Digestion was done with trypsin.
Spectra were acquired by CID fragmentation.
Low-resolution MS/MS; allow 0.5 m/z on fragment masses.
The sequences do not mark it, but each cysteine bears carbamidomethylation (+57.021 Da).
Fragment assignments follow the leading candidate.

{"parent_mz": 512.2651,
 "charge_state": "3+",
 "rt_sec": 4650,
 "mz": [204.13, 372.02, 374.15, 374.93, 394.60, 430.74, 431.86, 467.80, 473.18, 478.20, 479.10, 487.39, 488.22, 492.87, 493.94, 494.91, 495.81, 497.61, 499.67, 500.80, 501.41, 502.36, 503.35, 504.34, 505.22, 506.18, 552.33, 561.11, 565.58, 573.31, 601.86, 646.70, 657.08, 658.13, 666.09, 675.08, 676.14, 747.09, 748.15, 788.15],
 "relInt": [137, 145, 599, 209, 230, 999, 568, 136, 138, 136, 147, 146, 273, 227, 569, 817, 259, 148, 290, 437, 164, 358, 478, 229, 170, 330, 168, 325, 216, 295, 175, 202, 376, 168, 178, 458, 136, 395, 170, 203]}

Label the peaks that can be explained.
430.74 -> y7++, 374.15 -> y6++, 675.08 -> b6, 747.09 -> y6, 657.08 -> b11-H2O++ or b6-H2O, 506.18 -> parent-H2O+++, 561.11 -> y5, 573.31 -> y10++, 499.67 -> y9-H2O++, 394.60 -> b7++, 788.15 -> b7, 646.70 -> y11++, 666.09 -> b11++, 601.86 -> b10++, 748.15 -> y6 isotope, 552.33 -> b9++, 487.39 -> b8++, 372.02 -> b3-H2O, 676.14 -> b6 isotope

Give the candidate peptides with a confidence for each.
{"ELFEGVLWEVEGK": "99%"}